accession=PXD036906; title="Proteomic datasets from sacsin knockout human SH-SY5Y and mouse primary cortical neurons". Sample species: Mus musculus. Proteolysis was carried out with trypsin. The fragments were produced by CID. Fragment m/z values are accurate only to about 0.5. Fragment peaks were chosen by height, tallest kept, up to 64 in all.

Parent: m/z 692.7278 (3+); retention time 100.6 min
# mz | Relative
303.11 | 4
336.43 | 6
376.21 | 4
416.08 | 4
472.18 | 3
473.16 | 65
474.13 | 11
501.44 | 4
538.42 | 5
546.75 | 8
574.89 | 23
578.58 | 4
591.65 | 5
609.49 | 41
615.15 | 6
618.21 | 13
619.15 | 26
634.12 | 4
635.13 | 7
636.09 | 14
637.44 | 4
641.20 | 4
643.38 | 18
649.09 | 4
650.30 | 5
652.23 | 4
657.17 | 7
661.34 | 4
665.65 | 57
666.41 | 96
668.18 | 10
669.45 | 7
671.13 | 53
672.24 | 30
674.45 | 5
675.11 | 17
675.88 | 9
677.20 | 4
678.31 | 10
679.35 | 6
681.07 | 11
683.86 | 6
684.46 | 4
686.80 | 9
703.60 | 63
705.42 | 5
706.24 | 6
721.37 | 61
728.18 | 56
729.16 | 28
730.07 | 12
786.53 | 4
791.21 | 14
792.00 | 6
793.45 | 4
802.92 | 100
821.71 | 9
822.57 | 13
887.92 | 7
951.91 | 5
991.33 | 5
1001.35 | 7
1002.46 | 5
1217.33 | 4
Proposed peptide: [TMT6plex]-PYSTLPIFSLGPSALQR
P(correct): 0.90
Modified residues: a TMT 6/10/11-plex tag on the N-terminus; Elemental formula: C94[13C]4H155N22[15N]O26; Explained intensity: 44%; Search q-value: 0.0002; Species: Mus musculus; Observed mass: 2075.162 Da; Order not shown by the fragments: P1-T4, P6-I7, P12-A14, Q16-R17
What each peak is: 303.11 y2+, 416.08 y3+, 472.18 b2-H2O+, 574.89 b8++, 609.49 b9-H2O++, 618.21 b9++, 643.38 y12++, 665.65 b10-H2O++, 671.13 y6+, 672.24 y6+ isotope, 675.11 b10++, 678.31 b4+, 679.35 b4+ isotope, 686.80 precursor-H2O+++, 703.60 b11++, 728.18 y7+, 729.16 y7+ isotope, 791.21 b5+, 821.71 b14-H2O++, 1001.35 b7+